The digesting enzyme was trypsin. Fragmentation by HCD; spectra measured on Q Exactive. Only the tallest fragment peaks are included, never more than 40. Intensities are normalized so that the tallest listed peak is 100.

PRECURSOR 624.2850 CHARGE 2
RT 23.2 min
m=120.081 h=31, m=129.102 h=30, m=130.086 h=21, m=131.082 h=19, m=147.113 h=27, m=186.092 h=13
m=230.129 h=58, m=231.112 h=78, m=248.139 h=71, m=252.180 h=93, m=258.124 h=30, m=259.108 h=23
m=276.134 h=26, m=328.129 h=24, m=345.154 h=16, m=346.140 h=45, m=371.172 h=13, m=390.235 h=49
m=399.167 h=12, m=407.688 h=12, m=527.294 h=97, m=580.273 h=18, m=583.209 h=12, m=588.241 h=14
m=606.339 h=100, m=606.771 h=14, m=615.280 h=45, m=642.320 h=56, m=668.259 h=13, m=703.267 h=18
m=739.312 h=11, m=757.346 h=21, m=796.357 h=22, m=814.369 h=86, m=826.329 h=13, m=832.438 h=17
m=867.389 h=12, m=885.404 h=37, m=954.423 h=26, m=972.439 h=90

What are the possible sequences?
QFSAGDN[+0.9840]HSGVK [firm, 99%]

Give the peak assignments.
527.29	y5
972.44	y10
814.37	y8
248.14	a2
642.32	y6
390.24	y4
346.14	b3-NH3
615.28	precursor-H2O++
885.40	y9
120.08	imm(F)
258.12	b2-H2O
129.10	y1-H2O
147.11	y1
276.13	b2
954.42	y10-H2O
259.11	b2-NH3
796.36	y8-H2O
130.09	y1-NH3
757.35	y7
703.27	b7-H2O
345.15	b3-H2O
588.24	b6-H2O
407.69	y8++
867.39	y9-H2O

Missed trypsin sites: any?
No site was missed.

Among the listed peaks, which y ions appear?
y1, y4, y5, y6, y7, y8, y9 and y10.

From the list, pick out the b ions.
b2.

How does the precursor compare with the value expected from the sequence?
Referenced to the computed m/z of 624.2862, the error is -1.9 ppm.